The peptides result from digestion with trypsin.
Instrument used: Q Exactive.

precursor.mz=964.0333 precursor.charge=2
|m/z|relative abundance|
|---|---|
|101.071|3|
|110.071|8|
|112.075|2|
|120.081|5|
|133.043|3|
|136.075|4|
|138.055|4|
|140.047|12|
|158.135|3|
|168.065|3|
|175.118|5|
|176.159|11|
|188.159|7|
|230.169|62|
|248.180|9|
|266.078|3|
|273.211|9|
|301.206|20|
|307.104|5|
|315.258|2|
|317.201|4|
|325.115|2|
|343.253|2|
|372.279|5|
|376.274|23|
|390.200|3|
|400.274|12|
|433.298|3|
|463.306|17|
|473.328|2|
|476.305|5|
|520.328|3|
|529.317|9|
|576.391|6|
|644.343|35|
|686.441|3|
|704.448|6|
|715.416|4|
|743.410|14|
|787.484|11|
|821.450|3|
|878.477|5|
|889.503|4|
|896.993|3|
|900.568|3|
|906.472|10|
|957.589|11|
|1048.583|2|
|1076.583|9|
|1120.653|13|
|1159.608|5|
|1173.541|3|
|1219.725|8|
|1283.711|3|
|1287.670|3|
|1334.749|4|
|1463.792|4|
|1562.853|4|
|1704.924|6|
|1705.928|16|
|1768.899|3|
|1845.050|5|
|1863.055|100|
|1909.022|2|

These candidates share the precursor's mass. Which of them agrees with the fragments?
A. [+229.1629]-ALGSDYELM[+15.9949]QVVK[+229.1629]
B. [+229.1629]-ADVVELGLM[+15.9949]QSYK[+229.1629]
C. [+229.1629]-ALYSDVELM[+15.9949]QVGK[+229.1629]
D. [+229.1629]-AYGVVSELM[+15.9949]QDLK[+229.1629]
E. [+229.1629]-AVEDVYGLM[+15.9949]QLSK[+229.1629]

E, namely [+229.1629]-AVEDVYGLM[+15.9949]QLSK[+229.1629].

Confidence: firm, 99%
Matched peaks: intact tag = 230.17 | b4 = 644.34 | y1 = 376.27 | b1 = 301.21 | y2 = 463.31 | b5 = 743.41 | y8-CH4SO = 1120.65 | b2 = 400.27 | y7-CH4SO = 957.59 | y5-CH4SO = 787.48 | b6 = 906.47 | b3 = 529.32 | b8 = 1076.58 | a1 = 273.21 | y9-CH4SO = 1219.73 | y3 = 576.39 | y4 = 704.45 | a6 = 878.48 | a2 = 372.28 | b9-CH4SO = 1159.61 | y11-CH4SO = 1463.79 | y10-CH4SO = 1334.75 | immonium Y = 136.08 | y12-CH4SO = 1562.85 | a5 = 715.42 | y4-H2O = 686.44 | b10-CH4SO = 1287.67 | immonium Q = 101.07 | y6-CH4SO = 900.57 | y9 = 1283.71 | a8 = 1048.58